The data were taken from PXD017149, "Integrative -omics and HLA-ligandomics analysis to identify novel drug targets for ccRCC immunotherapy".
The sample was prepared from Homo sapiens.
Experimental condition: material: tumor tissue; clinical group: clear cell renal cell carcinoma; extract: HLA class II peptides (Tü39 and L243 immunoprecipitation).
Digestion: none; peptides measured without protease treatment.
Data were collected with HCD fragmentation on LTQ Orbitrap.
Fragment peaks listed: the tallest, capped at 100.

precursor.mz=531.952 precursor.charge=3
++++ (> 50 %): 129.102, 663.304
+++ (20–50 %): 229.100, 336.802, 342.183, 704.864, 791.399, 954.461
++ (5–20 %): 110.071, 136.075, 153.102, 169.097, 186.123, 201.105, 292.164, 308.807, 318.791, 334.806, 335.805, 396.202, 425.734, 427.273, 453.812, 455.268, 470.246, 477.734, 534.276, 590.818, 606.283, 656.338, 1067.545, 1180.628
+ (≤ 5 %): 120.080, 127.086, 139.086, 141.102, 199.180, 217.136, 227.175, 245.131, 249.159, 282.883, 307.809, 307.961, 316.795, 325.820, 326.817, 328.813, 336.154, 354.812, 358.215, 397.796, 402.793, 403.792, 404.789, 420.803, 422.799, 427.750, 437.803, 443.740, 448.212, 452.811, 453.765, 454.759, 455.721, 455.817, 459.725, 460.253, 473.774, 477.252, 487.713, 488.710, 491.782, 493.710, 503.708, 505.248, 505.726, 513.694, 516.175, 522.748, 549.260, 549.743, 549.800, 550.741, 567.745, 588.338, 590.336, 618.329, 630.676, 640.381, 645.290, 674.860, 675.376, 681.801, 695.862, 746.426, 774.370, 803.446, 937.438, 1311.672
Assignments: [(448.21, "y4"), (549.26, "y5"), (606.28, "y6"), (663.30, "y7"), (791.40, "y8"), (396.20, "y8++"), (954.46, "y9"), (477.73, "y9++"), (1067.55, "y10"), (534.28, "y10++"), (1180.63, "y11"), (590.82, "y11++"), (1311.67, "y12"), (656.34, "y12++"), (704.86, "y13++"), (470.25, "y13+++"), (186.12, "b2"), (640.38, "b6"), (803.45, "b7"), (645.29, "y7-H2O"), (774.37, "y8-NH3"), (937.44, "y9-NH3"), (695.86, "y13-H2O++"), (169.10, "b2-NH3"), (342.18, "internal PMI"), (358.22, "internal MII"), (455.27, "internal PMII"), (618.33, "internal PMIIY"), (746.43, "internal PMIIYK"), (136.08, "immonium Y")]
Leading candidate: GKPMIIYKGGTSREG - 0.99
Modified residues: none
Calculated monoisotopic mass: 1592.8345 Da
Explained intensity: 47%
Bond coverage: 10 of 14
From protein: Gelsolin (GSN, P06396)
Precursor neutral mass: 1592.834 Da
Stretches of unproven order: G1-K2, S12-G15